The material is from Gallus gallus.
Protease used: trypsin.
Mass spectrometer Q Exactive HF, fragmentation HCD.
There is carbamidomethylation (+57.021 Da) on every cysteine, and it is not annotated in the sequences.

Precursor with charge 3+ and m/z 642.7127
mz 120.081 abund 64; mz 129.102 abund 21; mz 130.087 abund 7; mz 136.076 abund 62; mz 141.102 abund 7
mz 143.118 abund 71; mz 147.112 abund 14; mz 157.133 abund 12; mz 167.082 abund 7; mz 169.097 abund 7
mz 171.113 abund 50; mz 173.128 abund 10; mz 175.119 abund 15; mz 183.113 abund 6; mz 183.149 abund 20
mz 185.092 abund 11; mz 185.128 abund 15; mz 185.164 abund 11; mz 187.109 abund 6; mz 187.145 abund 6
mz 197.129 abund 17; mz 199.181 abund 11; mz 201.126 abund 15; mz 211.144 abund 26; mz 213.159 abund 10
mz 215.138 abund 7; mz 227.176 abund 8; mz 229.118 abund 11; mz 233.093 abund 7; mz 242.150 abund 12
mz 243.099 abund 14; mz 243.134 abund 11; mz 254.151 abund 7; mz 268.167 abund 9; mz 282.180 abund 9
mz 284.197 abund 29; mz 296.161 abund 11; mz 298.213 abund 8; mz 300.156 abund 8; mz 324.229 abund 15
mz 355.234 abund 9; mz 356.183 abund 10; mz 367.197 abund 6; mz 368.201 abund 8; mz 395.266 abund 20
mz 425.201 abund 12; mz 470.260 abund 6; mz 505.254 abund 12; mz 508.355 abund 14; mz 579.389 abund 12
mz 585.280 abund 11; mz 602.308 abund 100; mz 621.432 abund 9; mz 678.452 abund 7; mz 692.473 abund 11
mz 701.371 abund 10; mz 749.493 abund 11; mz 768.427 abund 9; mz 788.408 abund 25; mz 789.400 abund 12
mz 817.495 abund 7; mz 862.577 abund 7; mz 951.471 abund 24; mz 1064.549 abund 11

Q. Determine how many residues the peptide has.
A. A total of 18 residues.

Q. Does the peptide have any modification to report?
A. No, nothing to report.

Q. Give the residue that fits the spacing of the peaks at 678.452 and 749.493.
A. Between the peaks lies a gap of 71.041, matching alanine (A), for which the residue mass is 71.037.

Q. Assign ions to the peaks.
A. 136.08 Imm-Y, 141.10 int(AP-CO), 143.12 a2, 157.13 int(LA-CO), 169.10 int(AP), 171.11 b2, 175.12 y1, 183.15 int(PL-CO), 185.13 int(LA), 185.16 int(VL-CO), 187.11 int(SV), 197.13 int(VP), 199.18 int(LL-CO), 211.14 int(PL), 213.16 int(VL), 227.18 int(LL), 254.15 int(VPG), 268.17 int(PGL), 282.18 int(LAP), 284.20 b3, 298.21 int(LLA), 324.23 int(PLL), 355.23 b4, 395.27 int(LAPL), 505.25 y4, 585.28 y5-NH3, 602.31 y5, 621.43 int(PLLALL), 678.45 b7, 701.37 y6, 749.49 b8, 788.41 y7, 862.58 b9, 951.47 y8, 1064.55 y9

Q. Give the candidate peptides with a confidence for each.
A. AVLAPLLALLYSVPGLCR
Confidence in the match: 0.99

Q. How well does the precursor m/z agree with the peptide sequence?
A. The calculated m/z is 642.7130, so the error is -0.5 ppm.

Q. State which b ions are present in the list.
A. b2, b3, b4, b7, b8 and b9.

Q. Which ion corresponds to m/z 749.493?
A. The peak at m/z 749.493 is the ion b8, which here means the first 8 residues (AVLAPLLA), charge 1+.

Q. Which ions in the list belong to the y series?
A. y1, y4, y5, y6, y7, y8 and y9.